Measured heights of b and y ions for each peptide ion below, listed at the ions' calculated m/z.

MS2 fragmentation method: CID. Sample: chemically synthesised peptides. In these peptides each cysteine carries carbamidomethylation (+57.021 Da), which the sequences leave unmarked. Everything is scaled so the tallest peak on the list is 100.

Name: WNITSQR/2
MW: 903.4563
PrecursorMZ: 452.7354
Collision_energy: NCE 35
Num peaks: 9
175.119 8 y1
301.130 59 b2
303.178 8 y2
390.210 22 y3
414.214 32 b3
491.257 84 y4
515.261 5 b4
604.341 100 y5
718.384 16 y6

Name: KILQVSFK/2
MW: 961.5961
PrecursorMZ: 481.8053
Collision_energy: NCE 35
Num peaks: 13
147.113 4 y1
242.186 7 b2
294.181 8 y2
355.270 4 b3
381.213 13 y3
408.753 1 b7²⁺
417.758 1 y7²⁺
582.397 6 b5
608.340 15 y5
669.429 5 b6
721.424 100 y6
816.498 11 b7
834.508 69 y7

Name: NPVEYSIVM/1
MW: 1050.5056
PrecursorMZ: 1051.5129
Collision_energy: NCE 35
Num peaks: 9
311.171 2 b3
440.214 11 b4
603.277 23 b5
612.306 1 y5
690.309 17 b6
741.349 5 y6
803.393 41 b7
902.462 100 b8
937.470 2 y8

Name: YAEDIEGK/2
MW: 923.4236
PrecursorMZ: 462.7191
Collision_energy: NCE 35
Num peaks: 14
147.113 2 y1
204.134 8 y2
235.108 38 b2
333.177 4 y3
345.669 2 y6²⁺
364.150 6 b3
446.261 7 y4
479.177 4 b4
561.288 19 y5
592.261 3 b5
690.330 100 y6
721.304 8 b6
761.368 19 y7
778.325 1 b7

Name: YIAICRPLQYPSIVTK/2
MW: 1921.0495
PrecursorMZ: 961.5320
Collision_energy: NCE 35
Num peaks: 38
277.155 1 b2
347.229 10 y3
348.192 6 b3
460.313 3 y4
461.276 2 b4
494.276 1 b8²⁺
547.345 2 y5
558.305 3 b9²⁺
621.307 2 b5
639.837 5 b10²⁺
644.398 37 y6
651.382 2 y11²⁺
688.363 3 b11²⁺
731.398 7 y12²⁺
731.879 7 b12²⁺
777.408 32 b6
788.421 17 b13²⁺
807.461 29 y7
823.458 29 y14²⁺
837.955 7 b14²⁺
874.460 4 b7
880.000 3 y15²⁺
888.479 11 b15²⁺
935.520 8 y8
987.544 15 b8
1048.604 1 y9
1115.603 64 b9
1145.656 25 y10
1278.666 100 b10
1301.758 6 y11
1375.719 3 b11
1461.788 9 y12
1462.751 10 b12
1574.872 3 y13
1575.835 36 b13
1645.909 7 y14
1674.904 52 b14
1775.951 13 b15

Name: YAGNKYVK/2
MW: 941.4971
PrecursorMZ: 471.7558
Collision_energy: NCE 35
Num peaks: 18
147.113 14 y1
235.108 21 b2
246.181 4 y2
269.173 2 y4²⁺
292.129 6 b3
349.169 2 b6²⁺
354.706 24 y6²⁺
390.224 58 y7²⁺
398.703 4 b7²⁺
406.172 7 b4
409.245 15 y3
534.267 6 b5
537.340 7 y4
651.382 7 y5
697.330 10 b6
708.404 100 y6
779.441 28 y7
796.399 53 b7

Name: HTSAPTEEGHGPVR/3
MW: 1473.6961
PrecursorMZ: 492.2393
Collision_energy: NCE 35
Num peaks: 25
175.119 11 y1
239.114 17 b2
283.164 28 y5²⁺
311.675 22 y6²⁺
371.240 22 y3
376.196 33 y7²⁺
397.183 11 b4
427.188 17 b8²⁺
428.262 61 y4
440.717 6 y8²⁺
455.699 83 b9²⁺
524.228 17 b10²⁺
539.767 44 y10²⁺
552.739 11 b11²⁺
565.320 28 y5
575.286 28 y11²⁺
595.283 28 b6
601.265 28 b12²⁺
618.802 100 y12²⁺
622.342 33 y6
650.799 28 b13²⁺
669.326 78 y13²⁺
724.326 11 b7
751.385 11 y7
910.390 6 b9